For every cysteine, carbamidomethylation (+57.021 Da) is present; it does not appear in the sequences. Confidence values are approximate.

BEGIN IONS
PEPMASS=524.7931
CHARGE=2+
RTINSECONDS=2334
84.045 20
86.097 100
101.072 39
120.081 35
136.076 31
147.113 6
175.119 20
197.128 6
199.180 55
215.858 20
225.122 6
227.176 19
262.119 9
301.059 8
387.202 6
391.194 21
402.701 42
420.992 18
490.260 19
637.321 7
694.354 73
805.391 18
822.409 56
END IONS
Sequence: LLQGFVSER
Match probability: 99%
PTMs: none
Elemental formula: C47H77N13O14
Error: +0.3 ppm
Matched intensity: 82%
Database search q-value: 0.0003
Residues the ladder does not order: G4-F5, S7-E8
Peak labels:
  86.097 immonium L/I
  694.354 y6
  822.409 y7
  199.180 a2
  402.701 y7-18^2
  101.072 immonium Q
  120.081 immonium F
  391.194 y3
  84.045 immonium E-18
  175.119 y1
  227.176 b2
  490.260 y4
  805.391 y7-17

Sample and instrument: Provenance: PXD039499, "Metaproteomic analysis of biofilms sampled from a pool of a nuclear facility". The sample: organism: biofilm bacterial community (Sphingomonas, Caulobacter, Acidovorax); material: biofilm scraped from pool wall; setting: storage pool for radioactive materials in a nuclear facility. Proteolysis was carried out with trypsin. Data acquired on Q Exactive HF.